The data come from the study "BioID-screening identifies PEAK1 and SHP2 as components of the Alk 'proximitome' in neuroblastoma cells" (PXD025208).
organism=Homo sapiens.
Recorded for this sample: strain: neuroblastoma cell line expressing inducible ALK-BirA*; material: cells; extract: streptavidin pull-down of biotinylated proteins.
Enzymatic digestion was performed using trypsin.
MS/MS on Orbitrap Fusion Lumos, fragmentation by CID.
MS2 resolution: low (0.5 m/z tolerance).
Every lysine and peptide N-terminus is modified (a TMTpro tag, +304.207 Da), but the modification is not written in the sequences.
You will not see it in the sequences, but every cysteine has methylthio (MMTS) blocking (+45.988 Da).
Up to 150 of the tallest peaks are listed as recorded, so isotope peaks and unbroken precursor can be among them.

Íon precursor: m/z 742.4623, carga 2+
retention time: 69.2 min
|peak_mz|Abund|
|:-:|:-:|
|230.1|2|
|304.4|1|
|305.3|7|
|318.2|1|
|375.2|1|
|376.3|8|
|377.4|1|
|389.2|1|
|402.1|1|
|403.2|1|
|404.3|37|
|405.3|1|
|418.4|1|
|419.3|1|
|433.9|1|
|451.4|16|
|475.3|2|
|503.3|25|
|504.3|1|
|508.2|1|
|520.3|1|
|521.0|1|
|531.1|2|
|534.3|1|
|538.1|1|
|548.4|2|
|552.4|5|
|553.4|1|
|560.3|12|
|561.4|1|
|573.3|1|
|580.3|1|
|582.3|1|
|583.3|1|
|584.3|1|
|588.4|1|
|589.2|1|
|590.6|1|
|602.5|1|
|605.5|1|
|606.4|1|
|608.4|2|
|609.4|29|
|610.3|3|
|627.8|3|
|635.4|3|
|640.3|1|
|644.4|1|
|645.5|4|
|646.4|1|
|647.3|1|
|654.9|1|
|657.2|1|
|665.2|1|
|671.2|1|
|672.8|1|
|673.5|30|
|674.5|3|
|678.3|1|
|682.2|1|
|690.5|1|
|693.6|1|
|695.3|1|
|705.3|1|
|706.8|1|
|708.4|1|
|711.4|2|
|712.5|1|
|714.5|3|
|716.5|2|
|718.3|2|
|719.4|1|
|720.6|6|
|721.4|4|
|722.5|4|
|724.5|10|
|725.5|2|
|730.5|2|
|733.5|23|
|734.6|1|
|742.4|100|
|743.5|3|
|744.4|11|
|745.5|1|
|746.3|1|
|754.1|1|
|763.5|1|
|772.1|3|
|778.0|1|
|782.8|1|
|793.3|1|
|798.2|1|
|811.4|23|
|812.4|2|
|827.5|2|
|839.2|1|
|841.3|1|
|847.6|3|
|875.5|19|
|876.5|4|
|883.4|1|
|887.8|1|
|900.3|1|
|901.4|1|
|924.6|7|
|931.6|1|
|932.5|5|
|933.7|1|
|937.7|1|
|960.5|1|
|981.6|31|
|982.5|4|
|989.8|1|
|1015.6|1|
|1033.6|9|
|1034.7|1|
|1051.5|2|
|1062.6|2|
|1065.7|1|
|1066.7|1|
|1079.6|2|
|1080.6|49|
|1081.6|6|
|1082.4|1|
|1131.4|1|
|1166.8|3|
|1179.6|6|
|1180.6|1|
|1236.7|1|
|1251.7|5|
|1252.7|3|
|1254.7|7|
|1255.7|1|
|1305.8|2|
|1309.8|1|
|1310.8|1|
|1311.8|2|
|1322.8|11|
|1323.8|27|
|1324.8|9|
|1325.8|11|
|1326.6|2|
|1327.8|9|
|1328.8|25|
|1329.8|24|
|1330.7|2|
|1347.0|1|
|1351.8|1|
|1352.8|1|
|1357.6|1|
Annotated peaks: y1 +K 451.4, y2 +T 552.4, y3 +G 609.4, y5 +AM 811.4, y6 +L 924.6, y7 +G 981.6, y8 +V 1080.6, b1 +V 404.3, b2 +V 503.3, b3 +G 560.3, b4 +L 673.5, b6 +AM 875.5, b7 +G 932.5, b8 +T 1033.6, y8-H2O 1062.6, b8-H2O 1015.6, a1 376.3, a2 475.3, a4 645.5, a5 716.5, a6 847.6, p-H2O²⁺ 733.5, b1 iso1 405.3, b2 iso1 504.3, y2 iso1 553.4, b3 iso1 561.4, y3 iso1 610.3, b4 iso1 674.5, y5 iso1 812.4, b6 iso1 876.5, b7 iso1 933.7, y7 iso1 982.5, b8 iso1 1034.7, y8 iso1 1081.6
Interpretation: VVGLAMGTK
Confidence: firm
Formula: C54[13C]14H120N12[15N]4O17S
Calculated monoisotopic mass: 1482.9089 Da
Mass error: +0.8 ppm
Intensity explained: 48%
From protein: Lysine-specific demethylase 5A (KDM5A, P29375)